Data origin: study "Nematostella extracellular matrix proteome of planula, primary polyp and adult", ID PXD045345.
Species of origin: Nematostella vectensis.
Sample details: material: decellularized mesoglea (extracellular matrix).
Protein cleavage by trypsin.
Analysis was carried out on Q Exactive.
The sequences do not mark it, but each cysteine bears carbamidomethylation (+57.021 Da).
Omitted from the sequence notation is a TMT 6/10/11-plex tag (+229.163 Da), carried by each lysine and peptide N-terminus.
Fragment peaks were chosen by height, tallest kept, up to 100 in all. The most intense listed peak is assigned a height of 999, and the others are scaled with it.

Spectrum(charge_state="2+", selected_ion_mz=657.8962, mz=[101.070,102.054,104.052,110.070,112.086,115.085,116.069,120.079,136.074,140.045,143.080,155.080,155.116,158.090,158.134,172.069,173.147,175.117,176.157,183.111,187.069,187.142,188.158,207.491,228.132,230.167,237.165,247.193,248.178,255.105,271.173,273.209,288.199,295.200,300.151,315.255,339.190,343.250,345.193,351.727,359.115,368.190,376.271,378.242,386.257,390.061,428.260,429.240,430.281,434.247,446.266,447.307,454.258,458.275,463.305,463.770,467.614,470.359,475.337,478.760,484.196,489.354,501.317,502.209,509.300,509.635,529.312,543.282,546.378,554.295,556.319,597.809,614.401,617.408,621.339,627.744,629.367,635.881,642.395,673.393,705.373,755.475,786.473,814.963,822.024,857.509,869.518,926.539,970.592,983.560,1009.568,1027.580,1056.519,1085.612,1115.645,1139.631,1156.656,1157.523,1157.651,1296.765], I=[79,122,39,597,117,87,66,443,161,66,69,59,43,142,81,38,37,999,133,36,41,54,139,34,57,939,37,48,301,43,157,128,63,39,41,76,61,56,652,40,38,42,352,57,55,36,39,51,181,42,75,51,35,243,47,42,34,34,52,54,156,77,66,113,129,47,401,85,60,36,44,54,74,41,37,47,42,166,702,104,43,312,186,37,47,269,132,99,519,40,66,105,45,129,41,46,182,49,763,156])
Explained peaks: [(175.117, "y1 +R"), (288.199, "y2 +L"), (446.266, "y4 +GT"), (673.393, "y6 +LN"), (786.473, "y7 +L"), (857.509, "y8 +A"), (970.592, "y9 +L"), (345.193, "b1 +D"), (458.275, "b2 +L"), (529.312, "b3 +A"), (642.395, "b4 +L"), (755.475, "b5 +L"), (869.518, "b6 +N"), (926.539, "b7 +G"), (1027.580, "b8 +T"), (158.090, "y1-NH3"), (271.173, "y2-NH3"), (428.260, "y4-H2O"), (429.240, "y4-NH3"), (543.282, "y5-NH3"), (1009.568, "b8-H2O"), (430.281, "a2"), (501.317, "a3"), (614.401, "a4"), (172.069, "int NG"), (228.132, "int LN"), (112.086, "imm(R-NH3)"), (230.167, "tag ion")]
Top hit: DLALLNGTLR (0.99)
Formula: C55[13C]4H104N15[15N]O17
Share of listed intensity explained: 50%
Bonds covered: 9 of 9
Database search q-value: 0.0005
Neutral mass: 1313.778 Da
Order not fixed by the main ion series: none